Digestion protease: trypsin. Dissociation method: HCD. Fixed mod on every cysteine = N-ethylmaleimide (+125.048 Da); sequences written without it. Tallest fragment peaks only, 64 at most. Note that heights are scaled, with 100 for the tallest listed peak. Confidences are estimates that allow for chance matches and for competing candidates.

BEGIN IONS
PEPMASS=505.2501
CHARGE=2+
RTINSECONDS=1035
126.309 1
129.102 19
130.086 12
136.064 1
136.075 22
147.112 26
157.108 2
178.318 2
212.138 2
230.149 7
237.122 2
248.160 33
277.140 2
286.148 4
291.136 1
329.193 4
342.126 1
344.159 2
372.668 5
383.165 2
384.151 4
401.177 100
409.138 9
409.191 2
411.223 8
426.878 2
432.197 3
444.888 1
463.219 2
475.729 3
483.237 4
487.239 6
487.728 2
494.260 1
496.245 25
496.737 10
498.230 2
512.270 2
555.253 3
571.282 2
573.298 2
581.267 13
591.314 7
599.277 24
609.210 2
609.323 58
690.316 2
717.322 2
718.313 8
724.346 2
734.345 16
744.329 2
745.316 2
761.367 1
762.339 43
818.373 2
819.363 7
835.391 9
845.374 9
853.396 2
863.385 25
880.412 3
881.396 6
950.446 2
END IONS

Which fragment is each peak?
y1-H2O = 129.102; y1-NH3 = 130.086; Y immonium = 136.075; y1 = 147.112; y2-H2O = 230.149; y2 = 248.160; b2 = 286.148; b5-H2O++ = 291.136; int EDP = 342.126; b6-H2O++ = 372.668; b3-H2O = 383.165; b3-NH3 = 384.151; b3 = 401.177; y3 = 411.223; b7++ = 432.197; int PTYT = 463.219; y4-H2O = 494.260; prec-H2O++ = 496.245; prec-NH3++ = 496.737; b4 = 498.230; y4 = 512.270; a5 = 571.282; b5-H2O = 581.267; y5-H2O = 591.314; b5 = 599.277; y5 = 609.323; y6 = 724.346; a6 = 734.345; b6-H2O = 744.329; b6-NH3 = 745.316; b6 = 762.339; a7 = 835.391; b7-H2O = 845.374; y7 = 853.396; b7 = 863.385

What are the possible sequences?
1. REDPTYTK, confident, 99%

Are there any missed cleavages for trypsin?
1 in total, after R1.

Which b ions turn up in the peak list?
b2, b3, b4, b5, b6 and b7.

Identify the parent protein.
Large ribosomal subunit protein uL18 C-terminal eukaryotes domain-containing protein (AAT19DRAFT_13610, A0A2T0AC36, Rhodotorula toruloides), residues 268 to 275; the same sequence is also encoded elsewhere (other genes: 1).

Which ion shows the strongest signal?
mz=401.177; ion=b3; description=the first 3 residues (RED), charge 1+